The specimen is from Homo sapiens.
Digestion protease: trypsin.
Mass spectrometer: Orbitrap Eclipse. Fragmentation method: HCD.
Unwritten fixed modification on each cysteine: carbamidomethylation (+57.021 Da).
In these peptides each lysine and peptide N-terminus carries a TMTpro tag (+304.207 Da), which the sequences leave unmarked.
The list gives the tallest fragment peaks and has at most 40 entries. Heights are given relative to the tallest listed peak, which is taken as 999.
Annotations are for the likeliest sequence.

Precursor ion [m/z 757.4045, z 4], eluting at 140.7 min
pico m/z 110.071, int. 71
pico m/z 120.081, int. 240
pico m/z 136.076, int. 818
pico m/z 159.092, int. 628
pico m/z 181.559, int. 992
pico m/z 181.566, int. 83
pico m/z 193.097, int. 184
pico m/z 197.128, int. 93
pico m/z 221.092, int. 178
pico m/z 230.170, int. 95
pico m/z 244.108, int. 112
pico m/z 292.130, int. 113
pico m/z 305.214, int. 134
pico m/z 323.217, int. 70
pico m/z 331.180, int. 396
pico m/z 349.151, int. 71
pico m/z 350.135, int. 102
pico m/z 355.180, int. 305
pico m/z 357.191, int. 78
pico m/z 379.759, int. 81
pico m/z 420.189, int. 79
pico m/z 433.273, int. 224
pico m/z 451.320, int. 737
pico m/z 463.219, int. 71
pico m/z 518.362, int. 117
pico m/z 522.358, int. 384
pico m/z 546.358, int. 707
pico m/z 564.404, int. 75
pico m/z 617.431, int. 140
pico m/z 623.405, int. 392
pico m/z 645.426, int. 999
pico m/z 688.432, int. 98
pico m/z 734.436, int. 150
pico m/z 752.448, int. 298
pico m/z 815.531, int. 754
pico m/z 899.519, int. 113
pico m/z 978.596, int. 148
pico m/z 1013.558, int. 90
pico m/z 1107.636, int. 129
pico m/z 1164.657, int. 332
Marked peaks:
y1+: 451.320
y2+: 522.358
y3+: 623.405
y4+: 752.448
y5+: 899.519
y6+: 1013.558
b2+: 433.273
b3+: 546.358
b4+: 645.426
b6+: 815.531
b7+: 978.596
b8+: 1107.636
b9+: 1164.657
y4-H2O+: 734.436
a3+: 518.362
a4+: 617.431
internal GY-CO: 193.097
internal GY: 221.092
internal GW: 244.108
internal YQ: 292.130
internal GYQ: 349.151
internal GYE: 350.135
internal GWL: 357.191
internal AGYQ: 420.189
internal LGYE: 463.219
F immonium: 120.081
Y immonium: 136.076
W immonium: 159.092
whole tag: 305.214
ID: GALVLGYEGWLAGYQMNFETAK (prob. 0.99)
PTMs: only the fixed ones; Elemental formula: C128[13C]14H214N28[15N]4O38S; Monoisotopic mass: 3025.5869 Da; Error: +0.7 ppm; Matched intensity: 78%; Bond coverage: 13 of 21; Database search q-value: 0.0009; Protein: Non-selective voltage-gated ion channel VDAC1 (VDAC1, P21796); Residues: 140-161; Species: Homo sapiens